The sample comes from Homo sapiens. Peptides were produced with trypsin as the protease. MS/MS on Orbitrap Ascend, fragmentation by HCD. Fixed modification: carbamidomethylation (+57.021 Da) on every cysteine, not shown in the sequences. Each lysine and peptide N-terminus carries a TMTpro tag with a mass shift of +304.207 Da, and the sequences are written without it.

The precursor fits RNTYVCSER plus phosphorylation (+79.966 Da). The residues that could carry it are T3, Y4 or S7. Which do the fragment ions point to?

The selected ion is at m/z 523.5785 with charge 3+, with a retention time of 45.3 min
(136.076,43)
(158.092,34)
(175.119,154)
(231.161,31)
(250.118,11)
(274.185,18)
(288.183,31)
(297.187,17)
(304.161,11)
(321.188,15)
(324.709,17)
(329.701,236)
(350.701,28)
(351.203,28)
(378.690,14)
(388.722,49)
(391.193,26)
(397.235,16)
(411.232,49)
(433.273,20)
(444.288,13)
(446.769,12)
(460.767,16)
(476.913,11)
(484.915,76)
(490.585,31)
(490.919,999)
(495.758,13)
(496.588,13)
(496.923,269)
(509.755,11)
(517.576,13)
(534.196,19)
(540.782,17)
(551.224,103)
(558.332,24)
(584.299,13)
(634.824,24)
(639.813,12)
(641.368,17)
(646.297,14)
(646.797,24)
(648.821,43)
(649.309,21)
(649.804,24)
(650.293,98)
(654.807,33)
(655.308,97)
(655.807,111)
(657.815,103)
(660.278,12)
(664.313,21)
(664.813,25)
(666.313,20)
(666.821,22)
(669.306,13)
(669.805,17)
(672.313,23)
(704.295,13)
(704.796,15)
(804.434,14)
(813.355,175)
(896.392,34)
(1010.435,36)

T3, not Y4, is consistent with b3++ at 378.690 and y6 at 813.355. T3 fits y4 at 551.224, y5 at 650.293 and y6 at 813.355; the alternative, S7, fails to. Localized to T3: RNT[Phospho]YVCSER.

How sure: near certain
Labelled peaks: {"imm(Y)": 136.08, "y1-NH3": 158.09, "y1": 175.12, "b1++": 231.16, "b2++": 288.18, "y2": 304.16, "b3-H3PO4++": 329.70, "b3++": 378.69, "y3": 391.19, "b4-H3PO4++": 411.23, "b5-H3PO4++": 460.77, "precursor-H3PO4+++": 490.92, "b5++": 509.76, "precursor-H2O+++": 517.58, "y4-NH3": 534.20, "b6-H3PO4++": 540.78, "y4": 551.22, "b2-NH3": 558.33, "b7-H3PO4++": 584.30, "b8-H3PO4++": 648.82, "y5": 650.29, "y6": 813.36, "y7-H3PO4": 896.39, "y8-H3PO4": 1010.44}